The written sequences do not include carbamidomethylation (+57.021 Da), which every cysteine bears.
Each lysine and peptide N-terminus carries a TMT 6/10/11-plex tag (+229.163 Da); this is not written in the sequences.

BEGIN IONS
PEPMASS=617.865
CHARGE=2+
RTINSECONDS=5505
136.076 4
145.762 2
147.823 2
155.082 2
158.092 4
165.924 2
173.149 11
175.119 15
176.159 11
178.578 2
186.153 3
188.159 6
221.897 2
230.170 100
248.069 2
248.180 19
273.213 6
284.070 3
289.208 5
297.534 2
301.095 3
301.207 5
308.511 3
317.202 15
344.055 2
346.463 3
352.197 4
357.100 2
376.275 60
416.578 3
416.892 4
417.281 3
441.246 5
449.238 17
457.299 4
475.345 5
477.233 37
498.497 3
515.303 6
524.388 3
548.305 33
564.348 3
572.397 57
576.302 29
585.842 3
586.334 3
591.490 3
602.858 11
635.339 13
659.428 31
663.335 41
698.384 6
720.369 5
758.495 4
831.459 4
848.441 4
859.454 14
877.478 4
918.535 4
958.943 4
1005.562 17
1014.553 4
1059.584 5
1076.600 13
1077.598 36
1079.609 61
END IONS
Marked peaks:
230.170  intact tag
376.275  y1
572.397  y3
663.335  b4
477.233  b2
548.305  a3
659.428  y4
576.302  b3
449.238  a2
317.202  b1
859.454  b6
635.339  a4
475.345  y2
289.208  a1
831.459  a6
918.535  y6
758.495  y5
Call: SCVSPVK
How sure: 99%
Alternative assignments: none in contention
PTMs: only the fixed ones
Intensity explained: 58%
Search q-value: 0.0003
Protein: Antileukoproteinase (SLPI, P03973)
Residues: 125-131
Organism: Homo sapiens
Measured neutral mass: 1233.715 Da

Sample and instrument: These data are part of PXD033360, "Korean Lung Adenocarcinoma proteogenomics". This one is from Homo sapiens. Sample details: material: lung tissue; clinical group: never-smoker lung adenocarcinoma without EGFR or ALK alteration; extract: tryptic peptides, high-pH reversed-phase fraction, global proteome; fraction: 5. Digestion of the proteins employed trypsin. The mass spectrometer used was Q Exactive, with HCD as the fragmentation method.